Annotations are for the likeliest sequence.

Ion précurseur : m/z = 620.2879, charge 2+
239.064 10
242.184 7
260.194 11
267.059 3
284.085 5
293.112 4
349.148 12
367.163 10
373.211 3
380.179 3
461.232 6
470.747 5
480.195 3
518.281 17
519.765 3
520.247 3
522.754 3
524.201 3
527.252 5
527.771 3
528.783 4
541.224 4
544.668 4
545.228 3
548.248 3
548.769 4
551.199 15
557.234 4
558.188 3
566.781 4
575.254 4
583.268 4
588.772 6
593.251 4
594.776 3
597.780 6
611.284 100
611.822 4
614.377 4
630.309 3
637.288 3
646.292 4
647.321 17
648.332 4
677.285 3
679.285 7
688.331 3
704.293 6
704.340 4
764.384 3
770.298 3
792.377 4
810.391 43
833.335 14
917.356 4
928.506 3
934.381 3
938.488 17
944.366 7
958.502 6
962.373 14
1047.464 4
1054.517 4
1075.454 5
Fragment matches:
y2	260.19
y4	518.28
y5	647.32
y6	810.39
y7	938.49
y8^2	527.25
b4	593.25
y2-H2O	242.18
y5-NH3	630.31
y6-H2O	792.38
y7-NH3^2	461.23
b2-H2O	284.09
b4-H2O	575.25
b5-H2O	704.29
b6-H2O	833.34
b7-H2O	962.37
b8-H2O	1075.45
precursor-H2O^2	611.28
int. YE	293.11
Proposed sequence: (cam)-EDKYEEEIK, 80% or E(cam)DKYEEEIK, 10%
Same sequence; the site is what is uncertain.
Observed mass: 1238.561 Da

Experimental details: Taxonomy: Homo sapiens. The sample: strain: FreeStyle 293-F; material: cells; treatment: glucagon (1-29); dose: 1 µM; time: 10 min. Proteins were proteolysed with trypsin.